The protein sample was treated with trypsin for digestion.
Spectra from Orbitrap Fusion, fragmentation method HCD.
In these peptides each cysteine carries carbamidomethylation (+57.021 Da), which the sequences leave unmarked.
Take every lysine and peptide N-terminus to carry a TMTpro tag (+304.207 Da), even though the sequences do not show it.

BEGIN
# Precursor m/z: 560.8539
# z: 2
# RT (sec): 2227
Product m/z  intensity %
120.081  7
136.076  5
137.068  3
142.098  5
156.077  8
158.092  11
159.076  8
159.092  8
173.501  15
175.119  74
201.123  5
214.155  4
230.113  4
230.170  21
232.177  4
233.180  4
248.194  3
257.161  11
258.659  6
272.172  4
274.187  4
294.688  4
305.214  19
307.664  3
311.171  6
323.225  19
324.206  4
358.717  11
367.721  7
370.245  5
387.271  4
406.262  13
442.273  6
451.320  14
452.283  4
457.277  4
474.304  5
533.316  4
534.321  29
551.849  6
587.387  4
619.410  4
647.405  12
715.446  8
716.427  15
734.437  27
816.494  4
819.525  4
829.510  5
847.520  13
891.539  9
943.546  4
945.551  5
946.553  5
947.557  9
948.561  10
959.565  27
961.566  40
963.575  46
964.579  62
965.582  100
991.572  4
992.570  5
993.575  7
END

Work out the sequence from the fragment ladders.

In neutral form, the 2+ precursor at m/z 560.8539 has a mass of 1119.693 Da.

The y-ion series, read from the C-terminus, with a start of 19.018 (water plus a proton):
y1 175.119: +156.101 = R
y2 274.187: +99.068 = V
y3 387.271: +113.084 = L/I
y4 474.304: +87.033 = S
y5 587.387: +113.083 = L/I
y6 715.446: +128.059 = Q
Difference between MH+ and the last y ion: 405.25 = T with the terminal +304.21

b ladder as read from the N-terminus, with a proton (1.007) as the base:
b1 406.262: +405.255 = T with the terminal +304.21
b2 534.321: +128.059 = Q
b3 647.405: +113.084 = L/I
b4 734.437: +87.032 = S
b5 847.520: +113.083 = L/I
How far from the last b ion to MH+ minus water? 255.17 = a gap that fits R + V (order open)

Matched to TQISLVR, 1119.694 Da calc. The masses do not tell L from I, so that choice is not read from the ladders.

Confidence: 99%
Assignments: y1 (175.119), y2 (274.187), y3 (387.271), y4 (474.304), y5 (587.387), y6 (715.446), b1 (406.262), b2 (534.321), b3 (647.405), b4 (734.437), b5 (847.520), y1-NH3 (158.092), y2-NH3 (257.161), y3-NH3 (370.245), y4-NH3 (457.277), b4-H2O (716.427), b5-H2O (829.510), a3 (619.410), a5 (819.525), prec-H2O++ (551.849), intact tag (305.214)